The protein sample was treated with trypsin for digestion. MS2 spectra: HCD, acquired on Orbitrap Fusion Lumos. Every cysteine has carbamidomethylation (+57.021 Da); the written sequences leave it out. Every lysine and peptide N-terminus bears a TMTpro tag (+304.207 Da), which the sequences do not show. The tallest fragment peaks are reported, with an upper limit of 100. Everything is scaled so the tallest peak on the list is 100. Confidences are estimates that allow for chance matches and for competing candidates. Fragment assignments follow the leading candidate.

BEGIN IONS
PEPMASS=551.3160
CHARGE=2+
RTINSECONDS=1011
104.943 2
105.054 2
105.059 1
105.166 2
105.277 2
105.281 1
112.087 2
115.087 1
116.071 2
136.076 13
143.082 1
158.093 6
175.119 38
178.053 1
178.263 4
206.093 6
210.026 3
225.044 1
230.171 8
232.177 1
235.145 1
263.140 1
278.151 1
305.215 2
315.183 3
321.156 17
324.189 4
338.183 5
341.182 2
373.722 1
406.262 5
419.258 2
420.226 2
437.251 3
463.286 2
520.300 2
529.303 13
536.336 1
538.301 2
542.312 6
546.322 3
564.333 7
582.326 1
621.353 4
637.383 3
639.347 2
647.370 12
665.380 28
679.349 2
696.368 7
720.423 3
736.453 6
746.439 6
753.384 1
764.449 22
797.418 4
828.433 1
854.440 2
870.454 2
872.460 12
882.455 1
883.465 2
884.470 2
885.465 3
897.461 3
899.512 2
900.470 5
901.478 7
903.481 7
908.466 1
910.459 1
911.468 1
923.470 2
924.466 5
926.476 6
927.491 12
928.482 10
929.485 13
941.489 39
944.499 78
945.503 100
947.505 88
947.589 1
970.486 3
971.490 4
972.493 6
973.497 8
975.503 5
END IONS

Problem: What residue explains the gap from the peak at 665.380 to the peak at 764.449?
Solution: The step is 99.069; valine (V) has residue mass 99.068 and matches it.

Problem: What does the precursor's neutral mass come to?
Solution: Subtract 1.00728 from the m/z and multiply the result by 2: 1100.617 Da.

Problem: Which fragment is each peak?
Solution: 175.119 [y1 +R] | 338.183 [y2 +Y] | 437.251 [y3 +V] | 538.301 [y4 +T] | 639.347 [y5 +T] | 696.368 [y6 +G] | 406.262 [b1 +T] | 463.286 [b2 +G] | 564.333 [b3 +T] | 665.380 [b4 +T] | 764.449 [b5 +V] | 158.093 [y1-NH3] | 321.156 [y2-NH3] | 420.226 [y3-NH3] | 546.322 [b3-H2O] | 647.370 [b4-H2O] | 746.439 [b5-H2O] | 536.336 [a3] | 637.383 [a4] | 736.453 [a5] | 542.312 [p-H2O^2] | 112.087 [imm R-NH3] | 136.076 [imm Y] | 305.215 [cleaved tag]

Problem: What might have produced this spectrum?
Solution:
  TGTTVYR (99%)

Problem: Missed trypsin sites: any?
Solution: No site was missed.

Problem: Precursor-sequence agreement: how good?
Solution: The m/z calculates to 551.3148, so the error is +2.2 ppm.

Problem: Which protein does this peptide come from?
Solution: Platelet glycoprotein 4 (Cd36, Q08857), residues 57 to 63.

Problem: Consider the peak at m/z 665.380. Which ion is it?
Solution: For m/z 665.380, the assignment is b4: the first 4 residues (TGTT), charge 1+.